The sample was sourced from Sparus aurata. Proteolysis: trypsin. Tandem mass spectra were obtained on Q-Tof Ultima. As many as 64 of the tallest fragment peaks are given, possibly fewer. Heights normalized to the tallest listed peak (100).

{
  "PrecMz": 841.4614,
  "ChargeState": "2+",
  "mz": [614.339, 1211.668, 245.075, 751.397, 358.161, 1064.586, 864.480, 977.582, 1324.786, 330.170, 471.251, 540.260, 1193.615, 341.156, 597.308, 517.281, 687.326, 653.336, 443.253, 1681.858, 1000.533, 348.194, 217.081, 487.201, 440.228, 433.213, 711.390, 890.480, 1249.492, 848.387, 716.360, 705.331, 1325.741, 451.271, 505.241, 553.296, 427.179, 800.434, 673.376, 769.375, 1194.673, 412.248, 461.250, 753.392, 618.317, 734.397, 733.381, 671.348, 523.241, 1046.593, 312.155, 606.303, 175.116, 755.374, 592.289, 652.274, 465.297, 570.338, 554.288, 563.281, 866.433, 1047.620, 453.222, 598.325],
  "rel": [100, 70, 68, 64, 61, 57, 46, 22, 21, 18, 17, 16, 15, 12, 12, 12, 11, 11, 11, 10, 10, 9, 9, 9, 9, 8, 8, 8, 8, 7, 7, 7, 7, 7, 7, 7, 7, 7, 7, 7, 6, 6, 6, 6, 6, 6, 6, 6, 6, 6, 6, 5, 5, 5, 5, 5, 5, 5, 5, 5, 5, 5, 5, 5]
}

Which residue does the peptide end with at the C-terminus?
Residue: arginine (R).

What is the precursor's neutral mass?
Mass (neutral) 1680.908 Da, computed as (m/z − 1.00728) × 2.

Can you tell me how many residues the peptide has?
14 amino acid residues.

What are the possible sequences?
DEILFSLLHPGWVR
Match confidence: 99%

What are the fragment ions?
175.116 y1
517.281 y4
614.339 y5
751.397 y6
864.480 y7
977.582 y8
1064.586 y9
1211.668 y10
1324.786 y11
245.075 b2
358.161 b3
471.251 b4
618.317 b5
705.331 b6
443.253 y3-NH3
597.308 y5-NH3
734.397 y6-NH3
1046.593 y9-H2O
1193.615 y10-H2O
1194.673 y10-NH3
453.222 b4-H2O
687.326 b6-H2O
800.434 b7-H2O
217.081 a2
330.170 a3
341.156 PGW internal
348.194 LFS internal
440.228 PGWV internal
451.271 SLLH internal

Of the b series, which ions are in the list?
b2, b3, b4, b5 and b6.

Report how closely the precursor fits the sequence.
A theoretical m/z of 841.4567 puts the error at +5.6 ppm.